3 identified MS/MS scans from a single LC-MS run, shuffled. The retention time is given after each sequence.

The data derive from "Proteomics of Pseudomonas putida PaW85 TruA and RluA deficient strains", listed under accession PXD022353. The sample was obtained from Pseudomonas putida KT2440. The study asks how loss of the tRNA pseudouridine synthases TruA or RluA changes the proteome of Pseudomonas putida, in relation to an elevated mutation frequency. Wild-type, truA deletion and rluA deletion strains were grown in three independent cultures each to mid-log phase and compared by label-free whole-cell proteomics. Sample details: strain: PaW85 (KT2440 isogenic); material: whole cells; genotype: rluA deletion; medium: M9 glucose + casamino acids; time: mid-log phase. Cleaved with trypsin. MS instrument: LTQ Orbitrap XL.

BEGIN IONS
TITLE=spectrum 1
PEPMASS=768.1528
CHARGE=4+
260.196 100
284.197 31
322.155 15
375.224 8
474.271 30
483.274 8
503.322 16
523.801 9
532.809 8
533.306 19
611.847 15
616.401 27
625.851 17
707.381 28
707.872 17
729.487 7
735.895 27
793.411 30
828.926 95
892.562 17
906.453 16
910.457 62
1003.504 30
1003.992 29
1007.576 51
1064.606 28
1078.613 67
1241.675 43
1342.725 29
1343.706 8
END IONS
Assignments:
260.196 y2 +LK
375.224 y3 +D
503.322 y4 +K
616.401 y5 +L
729.487 y6 +L
892.562 y7 +Y
1007.576 y8 +D
1078.613 y9 +A
1241.675 y10 +Y
1342.725 y11 +T
735.895 y13(2+) +GA
793.411 y14(2+) +D
910.457 y16(2+) +YA
1003.504 y17(2+) +W
284.197 b3 +LGI
483.274 b9(2+)
1064.606 b10 +V
532.809 b10(2+)
625.851 b11(2+) +W
707.381 b12(2+) +Y
828.926 b15(2+) +ADG
474.271 b9-H2O(2+)
523.801 b10-H2O(2+)
906.453 b17-NH3(2+)
Best candidate: LGIVKEHTSVWYADGATYADYLLKDLK [very high]
RT (min): 216.6

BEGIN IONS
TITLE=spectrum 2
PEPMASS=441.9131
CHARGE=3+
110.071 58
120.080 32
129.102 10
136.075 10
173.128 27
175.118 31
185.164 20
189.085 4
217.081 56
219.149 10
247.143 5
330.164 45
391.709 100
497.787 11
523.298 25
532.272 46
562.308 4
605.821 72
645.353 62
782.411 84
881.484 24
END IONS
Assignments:
175.118 y1 +R
532.272 y4 +EVE
645.353 y5 +I
782.411 y6 +H
391.709 y6(2+)
881.484 y7 +V
497.787 y8(2+) +L
562.308 y9(2+) +E
605.821 y10(2+) +S
330.164 b3 +ISE
173.128 a2
189.085 int(SE-CO)
217.081 int(SE)
110.071 immonium H
Best candidate: ISELVHIEVER [very high]
RT (min): 117.4

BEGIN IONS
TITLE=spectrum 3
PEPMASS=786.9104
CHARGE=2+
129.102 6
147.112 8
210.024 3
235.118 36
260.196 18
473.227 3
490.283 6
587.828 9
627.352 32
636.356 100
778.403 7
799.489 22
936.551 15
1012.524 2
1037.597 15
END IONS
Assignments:
147.112 y1 +K
260.196 y2 +L
490.283 y4 +TE
799.489 y7 +PIV
936.551 y8 +H
1037.597 y9 +T
587.828 y10(2+) +H
636.356 y11(2+) +P
129.102 y1-H2O
627.352 y11-H2O(2+)
778.403 parent-NH3(2+)
235.118 int(PH)
473.227 int(PHTH)
Best candidate: WDPHTHPIVTELK [very high]
RT (min): 103.3